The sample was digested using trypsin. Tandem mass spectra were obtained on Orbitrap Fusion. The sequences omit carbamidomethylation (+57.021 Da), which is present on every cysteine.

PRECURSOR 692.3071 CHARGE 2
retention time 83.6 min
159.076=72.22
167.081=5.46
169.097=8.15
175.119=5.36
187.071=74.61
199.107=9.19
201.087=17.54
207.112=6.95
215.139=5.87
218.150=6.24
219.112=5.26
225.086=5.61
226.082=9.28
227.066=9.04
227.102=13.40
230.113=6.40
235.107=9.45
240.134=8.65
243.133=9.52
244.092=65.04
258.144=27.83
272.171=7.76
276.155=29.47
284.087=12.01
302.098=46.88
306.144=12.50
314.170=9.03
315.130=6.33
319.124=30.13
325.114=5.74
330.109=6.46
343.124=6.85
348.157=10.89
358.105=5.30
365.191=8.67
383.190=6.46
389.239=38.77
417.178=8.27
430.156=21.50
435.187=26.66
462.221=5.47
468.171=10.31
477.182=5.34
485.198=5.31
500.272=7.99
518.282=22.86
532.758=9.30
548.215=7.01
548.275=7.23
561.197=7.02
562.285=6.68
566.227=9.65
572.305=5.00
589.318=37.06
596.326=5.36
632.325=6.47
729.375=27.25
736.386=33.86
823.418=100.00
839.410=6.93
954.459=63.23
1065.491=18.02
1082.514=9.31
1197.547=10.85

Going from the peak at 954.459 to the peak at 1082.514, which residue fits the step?
Observed difference: 128.055. Matching residue: glutamine (Q). Residue mass: 128.059.

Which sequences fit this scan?
* DADQMSFAEIEK: 0.99

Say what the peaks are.
159.076 -> a2 | 187.071 -> b2 | 201.087 -> int. AE | 207.112 -> int. SF-CO | 215.139 -> int. EI-CO | 219.112 -> int. FA | 235.107 -> int. SF | 243.133 -> int. EI | 244.092 -> int. DQ | 258.144 -> y2-H2O | 276.155 -> y2 | 284.087 -> b3-H2O | 302.098 -> b3 | 306.144 -> int. SFA | 314.170 -> int. AEI | 315.130 -> int. ADQ | 348.157 -> int. FAE | 389.239 -> y3 | 430.156 -> b4 | 435.187 -> int. SFAE | 500.272 -> y4-H2O | 518.282 -> y4 | 532.758 -> y9-H2O^2+ | 561.197 -> b5 | 589.318 -> y5 | 736.386 -> y6 | 823.418 -> y7 | 954.459 -> y8 | 1065.491 -> y9-NH3 | 1082.514 -> y9 | 1197.547 -> y10

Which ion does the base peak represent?
m/z 823.418: y7, the last 7 residues (SFAEIEK), charge 1+.

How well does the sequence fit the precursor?
theoretical_mz=692.3085; error=-2.0 ppm.